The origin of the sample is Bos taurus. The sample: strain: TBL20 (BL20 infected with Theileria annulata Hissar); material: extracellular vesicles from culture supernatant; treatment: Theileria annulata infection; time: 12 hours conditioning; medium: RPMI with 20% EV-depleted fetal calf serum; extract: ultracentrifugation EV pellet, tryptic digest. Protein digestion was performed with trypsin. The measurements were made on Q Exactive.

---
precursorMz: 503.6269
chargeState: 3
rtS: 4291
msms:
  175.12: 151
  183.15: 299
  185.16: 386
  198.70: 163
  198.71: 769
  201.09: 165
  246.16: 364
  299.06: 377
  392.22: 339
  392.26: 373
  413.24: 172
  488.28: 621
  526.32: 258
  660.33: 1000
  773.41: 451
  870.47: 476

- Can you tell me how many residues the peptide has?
  14 residues in total.

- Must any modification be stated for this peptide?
  Nope.

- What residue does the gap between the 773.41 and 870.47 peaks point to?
  The spacing of 97.06 matches proline (P), whose residue mass is 97.05.

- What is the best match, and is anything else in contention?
  1. VLEALLPLGDLEAR	99%

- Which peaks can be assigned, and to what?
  [(175.12, "y1"), (185.16, "a2"), (201.09, "int EA"), (246.16, "y2"), (413.24, "b4"), (488.28, "y4"), (526.32, "b5"), (660.33, "y6"), (773.41, "y7"), (870.47, "y8")]

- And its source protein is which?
  Fatty acid synthase (FASN, Q71SP7), residues 2385 to 2398.